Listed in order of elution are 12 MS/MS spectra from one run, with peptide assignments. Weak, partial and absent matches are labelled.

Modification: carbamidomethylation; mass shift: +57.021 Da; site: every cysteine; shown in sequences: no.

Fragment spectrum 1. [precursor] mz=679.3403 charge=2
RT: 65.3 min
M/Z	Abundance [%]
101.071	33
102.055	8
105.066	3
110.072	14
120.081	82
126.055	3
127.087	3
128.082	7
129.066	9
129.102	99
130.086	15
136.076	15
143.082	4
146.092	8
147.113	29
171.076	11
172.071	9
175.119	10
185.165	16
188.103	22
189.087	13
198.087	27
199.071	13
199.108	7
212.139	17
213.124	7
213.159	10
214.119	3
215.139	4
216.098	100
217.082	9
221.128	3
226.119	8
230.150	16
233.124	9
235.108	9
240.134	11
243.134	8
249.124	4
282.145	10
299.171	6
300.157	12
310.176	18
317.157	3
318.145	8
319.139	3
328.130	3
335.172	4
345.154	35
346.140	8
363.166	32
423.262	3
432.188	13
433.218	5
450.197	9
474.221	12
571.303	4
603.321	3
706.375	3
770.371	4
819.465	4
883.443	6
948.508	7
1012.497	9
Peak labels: 102.055 -> imm E; 129.102 -> y1-H2O; 130.086 -> y1-NH3; 136.076 -> imm Y; 147.113 -> y1; 189.087 -> a2; 199.071 -> b2-H2O; 217.082 -> b2; 310.176 -> y2; 423.262 -> y3; 474.221 -> b4; 706.375 -> y6-CH4SO; 770.371 -> y6; 819.465 -> y7-CH4SO; 883.443 -> y7; 948.508 -> y8-CH4SO; 1012.497 -> y8
Peptide: SEKEIM[Oxidation]AEIYK picked at isotope +1
Probability: 99%

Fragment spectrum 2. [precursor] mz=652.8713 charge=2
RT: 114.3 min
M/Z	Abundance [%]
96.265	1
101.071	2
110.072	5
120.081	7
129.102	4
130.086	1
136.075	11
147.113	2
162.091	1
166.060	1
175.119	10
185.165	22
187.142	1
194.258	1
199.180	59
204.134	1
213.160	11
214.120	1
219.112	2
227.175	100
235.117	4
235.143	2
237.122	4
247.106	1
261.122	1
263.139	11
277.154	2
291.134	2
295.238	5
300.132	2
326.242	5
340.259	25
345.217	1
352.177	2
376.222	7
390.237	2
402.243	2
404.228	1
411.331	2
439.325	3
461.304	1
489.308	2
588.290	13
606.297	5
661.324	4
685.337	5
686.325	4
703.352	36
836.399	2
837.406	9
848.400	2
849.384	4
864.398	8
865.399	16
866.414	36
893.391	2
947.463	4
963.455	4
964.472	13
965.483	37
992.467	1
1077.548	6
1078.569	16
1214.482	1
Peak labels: 101.071 -> imm Q; 136.075 -> imm Y; 175.119 -> y1; 185.165 -> internal IV-CO; 199.180 -> a2; 213.160 -> internal IV; 227.175 -> b2; 235.143 -> internal VY-CO; 261.122 -> internal YP; 263.139 -> internal VY; 300.132 -> internal PW[Oxidation]; 326.242 -> internal LIV; 340.259 -> b3; 352.177 -> y5 2+; 376.222 -> internal IVY; 404.228 -> y3; 411.331 -> a4; 439.325 -> b4; 489.308 -> internal LIVY; 588.290 -> y4-H2O; 606.297 -> y4; 685.337 -> y5-H2O; 686.325 -> y5-NH3; 703.352 -> y5; 848.400 -> y6-H2O; 849.384 -> y6-NH3; 866.414 -> y6; 947.463 -> y7-H2O; 965.483 -> y7; 1078.569 -> y8
Peptide: LLIVYPW[Oxidation]TQR
Probability: 75%

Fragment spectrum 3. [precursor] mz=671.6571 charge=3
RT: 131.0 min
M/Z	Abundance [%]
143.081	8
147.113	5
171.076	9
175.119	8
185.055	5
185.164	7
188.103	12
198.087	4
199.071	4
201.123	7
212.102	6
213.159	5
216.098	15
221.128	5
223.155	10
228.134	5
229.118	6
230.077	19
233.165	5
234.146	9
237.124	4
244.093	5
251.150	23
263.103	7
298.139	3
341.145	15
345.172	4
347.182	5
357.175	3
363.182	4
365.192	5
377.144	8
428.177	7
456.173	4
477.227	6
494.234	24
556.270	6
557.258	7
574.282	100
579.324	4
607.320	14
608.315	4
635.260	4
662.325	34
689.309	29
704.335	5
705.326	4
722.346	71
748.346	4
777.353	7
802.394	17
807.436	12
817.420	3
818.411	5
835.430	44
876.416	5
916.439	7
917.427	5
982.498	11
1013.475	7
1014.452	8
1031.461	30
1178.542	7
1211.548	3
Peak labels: 147.113 -> y1; 201.123 -> internal ID-CO; 212.102 -> internal PN; 216.098 -> internal NE-CO; 223.155 -> a2; 228.134 -> internal LN; 229.118 -> internal ID; 230.077 -> internal NN[Deamidated]; 234.146 -> y2; 244.093 -> internal NE; 251.150 -> b2; 341.145 -> internal PNE; 345.172 -> y3-H2O; 347.182 -> b3-H2O; 357.175 -> internal LNE; 365.192 -> b3; 377.144 -> internal FNN[Deamidated]; 428.177 -> internal PNES; 456.173 -> internal DPNE; 477.227 -> y4; 494.234 -> b4; 556.270 -> y5-H2O; 557.258 -> y5-NH3; 574.282 -> y5; 579.324 -> a5; 607.320 -> b5; 689.309 -> y6; 704.335 -> b6-H2O; 705.326 -> b6-NH3; 722.346 -> b6; 802.394 -> y7; 807.436 -> a7; 817.420 -> b7-H2O; 818.411 -> b7-NH3; 835.430 -> b7; 917.427 -> y8; 982.498 -> b8; 1031.461 -> y9; 1178.542 -> y10
Peptide: HLNEIDLFNN[Deamidated]IDPNESK
Probability: 60%
Other possibilities: HLNEIDLFN[Deamidated]NIDPNESK - 35%
Same sequence; the site is what is uncertain.

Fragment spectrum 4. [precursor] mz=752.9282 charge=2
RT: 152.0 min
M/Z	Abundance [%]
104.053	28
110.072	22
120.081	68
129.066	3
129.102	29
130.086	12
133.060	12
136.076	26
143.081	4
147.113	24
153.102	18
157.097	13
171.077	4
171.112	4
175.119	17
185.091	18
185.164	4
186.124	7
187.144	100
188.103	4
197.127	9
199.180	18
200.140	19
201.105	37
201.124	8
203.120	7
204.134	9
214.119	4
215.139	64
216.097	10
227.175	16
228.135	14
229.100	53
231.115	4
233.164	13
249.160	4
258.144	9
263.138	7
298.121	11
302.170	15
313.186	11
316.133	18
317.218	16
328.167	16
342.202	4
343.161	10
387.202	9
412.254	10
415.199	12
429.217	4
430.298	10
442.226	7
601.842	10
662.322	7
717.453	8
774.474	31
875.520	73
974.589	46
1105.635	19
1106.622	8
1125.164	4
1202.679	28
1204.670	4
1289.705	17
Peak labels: 104.053 -> imm M; 129.102 -> y1-H2O; 130.086 -> y1-NH3; 147.113 -> y1; 157.097 -> internal SP-CO; 171.112 -> internal LG; 185.091 -> internal SP; 187.144 -> a2; 197.127 -> b2-H2O; 201.105 -> internal PM-CO; 201.124 -> internal LS; 203.120 -> internal MV-CO; 215.139 -> b2; 229.100 -> internal PM; 231.115 -> internal MV; 258.144 -> internal VTG; 298.121 -> internal SPM-H2O; 302.170 -> b3; 316.133 -> internal SPM; 317.218 -> y3; 328.167 -> internal PMV; 415.199 -> internal SPMV; 429.217 -> internal LSPM; 430.298 -> y4; 601.842 -> y12 2+; 717.453 -> y7; 774.474 -> y8; 875.520 -> y9; 974.589 -> y10; 1105.635 -> y11; 1202.679 -> y12; 1289.705 -> y13
Peptide: TLSPMVTGTSVLGLK picked at isotope +1
Probability: 98%

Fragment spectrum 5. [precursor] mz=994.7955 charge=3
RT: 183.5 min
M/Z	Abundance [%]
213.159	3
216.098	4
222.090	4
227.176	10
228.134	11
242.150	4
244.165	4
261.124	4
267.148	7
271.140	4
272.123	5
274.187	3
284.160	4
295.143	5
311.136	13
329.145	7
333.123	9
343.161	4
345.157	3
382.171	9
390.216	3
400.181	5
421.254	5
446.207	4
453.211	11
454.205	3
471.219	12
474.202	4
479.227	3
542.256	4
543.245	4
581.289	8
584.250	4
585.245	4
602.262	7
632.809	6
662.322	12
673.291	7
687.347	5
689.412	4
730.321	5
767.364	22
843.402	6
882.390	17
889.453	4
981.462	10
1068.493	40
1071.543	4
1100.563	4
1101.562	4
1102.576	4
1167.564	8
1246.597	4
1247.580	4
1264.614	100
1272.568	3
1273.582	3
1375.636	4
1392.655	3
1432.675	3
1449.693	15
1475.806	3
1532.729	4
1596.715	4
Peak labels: 242.150 -> internal AGL; 261.124 -> internal LM[Oxidation]; 271.140 -> internal AQA; 274.187 -> y2; 284.160 -> internal PVS; 311.136 -> b3-H2O; 329.145 -> b3; 333.123 -> internal M[Oxidation]GQ; 343.161 -> internal GLN[Deamidated]G; 345.157 -> internal AAMA; 382.171 -> b4-H2O; 400.181 -> b4; 421.254 -> y3; 446.207 -> internal LM[Oxidation]GQ; 453.211 -> b5-H2O; 471.219 -> b5; 581.289 -> y4; 584.250 -> b6-H2O; 602.262 -> b6; 632.809 -> y10 2+; 673.291 -> b7; 730.321 -> b8; 767.364 -> y5; 843.402 -> b9; 882.390 -> y6; 981.462 -> y7; 1068.493 -> y8; 1167.564 -> y9; 1246.597 -> y10-H2O; 1247.580 -> y10-NH3; 1264.614 -> y10; 1272.568 -> b13; 1273.582 -> b13 13C; 1375.636 -> y11-NH3; 1392.655 -> y11; 1432.675 -> y12-NH3; 1449.693 -> y12; 1532.729 -> y13-CH4SO; 1596.715 -> y13
Peptide: EAQAAMAGLN[Deamidated]GQELM[Oxidation]GQPVSVDWCFVR picked at isotope +1
Probability: 60%
Other possibilities: EAQAAMAGLNGQELM[Oxidation]GQPVSVDWCFVR picked at isotope +2 - 25%; EAQAAMAGLNGQ[Deamidated]ELM[Oxidation]GQPVSVDWCFVR picked at isotope +1 - 5%
Either deamidation, or the instrument picked a heavier isotope.

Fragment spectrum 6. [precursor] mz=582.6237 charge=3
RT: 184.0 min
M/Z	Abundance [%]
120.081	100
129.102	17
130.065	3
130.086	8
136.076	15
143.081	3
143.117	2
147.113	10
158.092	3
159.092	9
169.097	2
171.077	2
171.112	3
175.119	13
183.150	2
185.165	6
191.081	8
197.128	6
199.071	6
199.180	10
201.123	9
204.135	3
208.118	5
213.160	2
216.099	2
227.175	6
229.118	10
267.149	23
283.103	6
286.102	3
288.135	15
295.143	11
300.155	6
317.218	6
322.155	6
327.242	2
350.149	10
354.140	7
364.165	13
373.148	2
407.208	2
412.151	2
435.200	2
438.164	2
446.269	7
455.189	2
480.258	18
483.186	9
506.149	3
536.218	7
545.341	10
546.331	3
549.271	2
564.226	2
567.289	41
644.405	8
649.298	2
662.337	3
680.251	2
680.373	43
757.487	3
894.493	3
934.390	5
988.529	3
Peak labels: 120.081 -> imm F; 136.076 -> imm Y; 158.092 -> y1-NH3; 159.092 -> imm W; 175.119 -> y1; 199.180 -> internal II-CO; 201.123 -> internal IS; 227.175 -> internal II; 229.118 -> internal DI; 300.155 -> internal ADI; 322.155 -> a2; 350.149 -> b2; 373.148 -> internal WAD; 480.258 -> y4; 536.218 -> b4; 567.289 -> y5; 649.298 -> b5; 680.373 -> y6; 934.390 -> b8-H2O
Peptide: YWADISDTIISGTFR picked at isotope +1
Probability: 99%

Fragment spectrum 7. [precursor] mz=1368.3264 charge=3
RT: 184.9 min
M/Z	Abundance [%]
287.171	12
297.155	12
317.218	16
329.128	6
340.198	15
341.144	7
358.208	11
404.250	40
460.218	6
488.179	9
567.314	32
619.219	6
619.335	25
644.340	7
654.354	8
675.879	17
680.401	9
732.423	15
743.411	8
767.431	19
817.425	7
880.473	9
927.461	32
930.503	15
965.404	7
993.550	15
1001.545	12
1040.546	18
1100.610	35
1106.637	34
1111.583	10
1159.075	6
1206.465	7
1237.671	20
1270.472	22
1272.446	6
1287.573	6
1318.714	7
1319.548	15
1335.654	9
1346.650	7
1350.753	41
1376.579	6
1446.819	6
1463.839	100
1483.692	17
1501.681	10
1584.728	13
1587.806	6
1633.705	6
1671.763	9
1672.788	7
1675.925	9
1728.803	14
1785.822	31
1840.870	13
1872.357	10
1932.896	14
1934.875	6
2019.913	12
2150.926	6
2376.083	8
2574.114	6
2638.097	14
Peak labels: 287.171 -> internal TGK; 297.155 -> internal PAQ; 317.218 -> y3; 329.128 -> internal PCA; 340.198 -> b4-H2O; 341.144 -> internal PDQ; 358.208 -> b4; 404.250 -> y4; 460.218 -> internal PAQY; 488.179 -> internal PDQM[Oxidation]; 567.314 -> y5; 619.219 -> internal PDQM[Oxidation]M; 619.335 -> b12 2+; 644.340 -> internal PAQYIA; 654.354 -> b7; 675.879 -> b13 2+; 680.401 -> y6; 732.423 -> b14 2+; 767.431 -> y7; 817.425 -> b8; 927.461 -> y8; 930.503 -> b9; 1001.545 -> b10; 1040.546 -> y9; 1100.610 -> b11; 1111.583 -> y10; 1237.671 -> b12; 1350.753 -> b13; 1446.819 -> b14-NH3; 1463.839 -> b14; 1483.692 -> y13; 1584.728 -> y14; 1671.763 -> y15; 1675.925 -> b16; 1728.803 -> y16; 1785.822 -> y17; 1932.896 -> y18; 2019.913 -> y19
Peptide: ATGKPAQYIAVHIIPDQM[Oxidation]MSFGGSTDPCALCSLYSIGK picked at isotope +2
Probability: 55%
Other possibilities: ATGKPAQYIAVHIIPDQMM[Oxidation]SFGGSTDPCALCSLYSIGK picked at isotope +2 - 40%
Same sequence; the site is what is uncertain.

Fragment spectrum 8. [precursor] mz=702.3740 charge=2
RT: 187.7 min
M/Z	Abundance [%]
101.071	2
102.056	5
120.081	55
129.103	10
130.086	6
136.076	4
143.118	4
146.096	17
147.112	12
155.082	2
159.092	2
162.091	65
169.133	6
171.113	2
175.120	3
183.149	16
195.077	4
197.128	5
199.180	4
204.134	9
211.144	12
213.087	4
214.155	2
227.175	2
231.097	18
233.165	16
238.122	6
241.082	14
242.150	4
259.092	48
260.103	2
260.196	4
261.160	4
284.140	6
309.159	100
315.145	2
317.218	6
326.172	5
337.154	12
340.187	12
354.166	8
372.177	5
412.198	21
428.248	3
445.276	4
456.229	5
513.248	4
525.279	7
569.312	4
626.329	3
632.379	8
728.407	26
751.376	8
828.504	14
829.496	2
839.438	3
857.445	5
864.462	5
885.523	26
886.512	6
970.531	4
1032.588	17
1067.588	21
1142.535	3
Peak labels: 101.071 -> imm Q; 102.056 -> imm E; 120.081 -> imm F; 129.103 -> y1-H2O; 130.086 -> y1-NH3; 136.076 -> imm Y; 143.118 -> internal IG-CO; 146.096 -> a1; 147.112 -> y1; 159.092 -> imm W; 171.113 -> internal IG; 183.149 -> internal PL-CO; 204.134 -> y2; 211.144 -> internal PL; 214.155 -> internal QI-CO; 242.150 -> internal QI; 284.140 -> internal PW; 309.159 -> a2; 315.145 -> internal WQ; 317.218 -> y3; 337.154 -> b2; 340.187 -> internal PLE; 412.198 -> internal PWQ; 428.248 -> y4-NH3; 445.276 -> y4; 525.279 -> internal PWQI; 728.407 -> y6; 751.376 -> internal PLEPWQ; 839.438 -> y7-H2O; 857.445 -> y7; 970.531 -> y8; 1067.588 -> y9
Peptide: [Delta:H(2)C(2)]-FYPLEPWQIGK
Probability: 90%

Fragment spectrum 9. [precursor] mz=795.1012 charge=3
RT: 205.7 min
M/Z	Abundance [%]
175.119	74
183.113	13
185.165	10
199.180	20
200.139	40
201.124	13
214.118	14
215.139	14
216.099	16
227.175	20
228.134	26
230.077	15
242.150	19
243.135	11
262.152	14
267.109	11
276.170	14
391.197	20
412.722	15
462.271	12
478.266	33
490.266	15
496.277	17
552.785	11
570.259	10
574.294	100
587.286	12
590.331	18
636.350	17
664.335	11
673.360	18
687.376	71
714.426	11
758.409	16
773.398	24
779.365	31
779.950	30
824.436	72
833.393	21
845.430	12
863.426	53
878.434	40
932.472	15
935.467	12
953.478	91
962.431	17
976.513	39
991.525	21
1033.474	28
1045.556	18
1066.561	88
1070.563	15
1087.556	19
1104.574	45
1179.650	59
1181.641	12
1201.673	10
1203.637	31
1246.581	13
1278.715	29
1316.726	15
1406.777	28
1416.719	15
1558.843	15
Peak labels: 175.119 -> y1; 199.180 -> internal LI-CO; 200.139 -> internal QV-CO; 214.118 -> internal VN; 215.139 -> internal IE-CO; 216.099 -> internal NT; 227.175 -> internal LI; 228.134 -> internal QV; 242.150 -> internal IQ; 243.135 -> internal IE; 267.109 -> internal EH; 276.170 -> b2; 391.197 -> b3; 412.722 -> y7 2+; 462.271 -> a4; 490.266 -> b4; 552.785 -> b10 2+; 574.294 -> y5; 587.286 -> b5-NH3; 590.331 -> y10 2+; 687.376 -> y6; 824.436 -> y7; 863.426 -> b8; 935.467 -> y8-H2O; 953.478 -> y8; 976.513 -> b9; 1045.556 -> y19-NH3 2+; 1066.561 -> y9; 1104.574 -> b10; 1179.650 -> y10; 1203.637 -> b11; 1278.715 -> y11; 1316.726 -> b12; 1406.777 -> y12; 1558.843 -> b14
Peptide: KFDVNTSAIQVLIEHIGNLDR picked at isotope +1
Probability: 99%

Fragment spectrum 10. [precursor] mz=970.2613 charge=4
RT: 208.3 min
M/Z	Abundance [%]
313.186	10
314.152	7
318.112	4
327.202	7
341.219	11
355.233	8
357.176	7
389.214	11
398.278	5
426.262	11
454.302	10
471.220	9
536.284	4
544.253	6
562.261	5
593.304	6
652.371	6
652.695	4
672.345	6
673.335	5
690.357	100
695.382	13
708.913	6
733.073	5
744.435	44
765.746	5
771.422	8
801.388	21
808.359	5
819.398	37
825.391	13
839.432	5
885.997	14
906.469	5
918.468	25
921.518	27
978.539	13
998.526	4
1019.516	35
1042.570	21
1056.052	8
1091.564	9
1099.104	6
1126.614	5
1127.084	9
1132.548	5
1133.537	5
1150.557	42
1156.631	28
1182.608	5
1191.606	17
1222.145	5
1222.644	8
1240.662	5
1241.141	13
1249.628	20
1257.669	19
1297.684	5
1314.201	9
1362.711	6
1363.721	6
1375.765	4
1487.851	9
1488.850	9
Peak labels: 318.112 -> internal DMA; 341.219 -> b4; 355.233 -> internal GLAI; 357.176 -> internal QID; 389.214 -> y4; 454.302 -> b5; 471.220 -> internal NQID; 536.284 -> y5; 544.253 -> internal PGFGGQ; 593.304 -> y6; 652.371 -> b13 2+; 652.695 -> b19 3+; 673.335 -> y7-NH3; 690.357 -> y7; 695.382 -> b20 3+; 708.913 -> b14 2+; 733.073 -> b21 3+; 744.435 -> b15 2+; 771.422 -> b22 3+; 801.388 -> y8-H2O; 819.398 -> y8; 885.997 -> b17 2+; 918.468 -> y9; 921.518 -> b18 2+; 978.539 -> b19 2+; 1019.516 -> y10; 1042.570 -> b20 2+; 1099.104 -> b21 2+; 1132.548 -> y11-H2O; 1133.537 -> y11-NH3; 1150.557 -> y11; 1156.631 -> b22 2+; 1222.145 -> b23 2+; 1222.644 -> b23 2+ 13C; 1249.628 -> y12; 1257.669 -> b24 2+; 1314.201 -> b25 2+; 1362.711 -> y13; 1363.721 -> y13 13C; 1487.851 -> b15; 1488.850 -> b15 13C
Peptide: VGLAIKPGTTVEHLAPWANQIDMALVMTVEPGFGGQK picked at isotope +2
Probability: 99%

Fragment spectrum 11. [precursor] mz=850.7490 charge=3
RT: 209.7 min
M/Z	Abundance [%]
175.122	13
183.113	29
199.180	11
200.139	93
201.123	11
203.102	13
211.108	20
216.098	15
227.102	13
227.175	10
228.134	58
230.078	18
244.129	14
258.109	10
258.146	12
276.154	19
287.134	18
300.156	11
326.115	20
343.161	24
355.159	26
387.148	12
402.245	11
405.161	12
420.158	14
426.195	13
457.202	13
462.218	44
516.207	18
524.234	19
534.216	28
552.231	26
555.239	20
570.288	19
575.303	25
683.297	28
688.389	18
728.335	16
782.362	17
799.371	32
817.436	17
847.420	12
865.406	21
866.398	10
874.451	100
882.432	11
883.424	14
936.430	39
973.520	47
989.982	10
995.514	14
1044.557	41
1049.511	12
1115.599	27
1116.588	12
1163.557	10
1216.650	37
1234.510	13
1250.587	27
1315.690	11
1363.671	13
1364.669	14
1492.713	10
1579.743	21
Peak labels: 203.102 -> b2; 228.134 -> internal AVG; 244.129 -> internal TAA; 258.146 -> y2-H2O; 276.154 -> y2; 300.156 -> internal GEL; 355.159 -> internal PEQ; 387.148 -> b4-H2O; 405.161 -> b4; 426.195 -> internal PEQA; 457.202 -> internal QAEQ; 462.218 -> y4; 524.234 -> a5; 534.216 -> b5-H2O; 552.231 -> b5; 555.239 -> internal PEQAE; 575.303 -> y5; 683.297 -> internal PEQAEQ; 688.389 -> y6; 817.436 -> y7; 874.451 -> y8; 973.520 -> y9; 1044.557 -> y10; 1115.599 -> y11; 1216.650 -> y12; 1234.510 -> b11; 1315.690 -> y13
Peptide: TTDSFPEQAEQVTAAVGELLGEEK picked at isotope +1
Probability: 99%

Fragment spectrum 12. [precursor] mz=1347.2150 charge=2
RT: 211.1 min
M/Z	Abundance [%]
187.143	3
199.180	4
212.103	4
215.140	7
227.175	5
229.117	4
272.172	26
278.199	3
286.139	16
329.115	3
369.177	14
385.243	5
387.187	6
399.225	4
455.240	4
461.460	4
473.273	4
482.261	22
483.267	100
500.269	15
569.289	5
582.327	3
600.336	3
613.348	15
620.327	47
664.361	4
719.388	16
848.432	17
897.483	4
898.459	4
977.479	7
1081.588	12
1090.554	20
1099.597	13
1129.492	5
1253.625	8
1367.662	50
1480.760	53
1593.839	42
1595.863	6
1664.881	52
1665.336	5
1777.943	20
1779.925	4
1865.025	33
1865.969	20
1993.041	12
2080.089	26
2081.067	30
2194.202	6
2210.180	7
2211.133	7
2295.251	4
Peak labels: 187.143 -> internal IT-CO; 199.180 -> internal II-CO; 212.103 -> internal PN; 215.140 -> internal IT; 227.175 -> internal II; 229.117 -> b2; 272.172 -> y2; 286.139 -> b3; 385.243 -> internal GITL; 387.187 -> internal DGIT; 399.225 -> b4; 482.261 -> b5-H2O; 483.267 -> y4; 500.269 -> b5; 613.348 -> b6; 620.327 -> y5; 719.388 -> y6; 848.432 -> y7; 897.483 -> b9-H2O; 898.459 -> b9-NH3; 977.479 -> y8; 1081.588 -> b11-H2O; 1090.554 -> y9; 1099.597 -> b11; 1253.625 -> y10; 1367.662 -> y11; 1480.760 -> y12; 1593.839 -> y13; 1664.881 -> y14; 1777.943 -> y15; 1865.025 -> y16; 1993.041 -> y17; 2080.089 -> y18; 2210.180 -> b20
Peptide: IDGITLSQSLAIINYLEEVHPNPR picked at isotope +1
Probability: 99%

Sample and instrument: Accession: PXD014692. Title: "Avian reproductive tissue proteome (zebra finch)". Sample organism: Taeniopygia guttata. Experimental condition: run type: fraction series; extract: RIPA buffer protein extract, SDS-PAGE in-gel tryptic digest. Protein cleavage by trypsin. Run on Q Exactive, fragmented with HCD.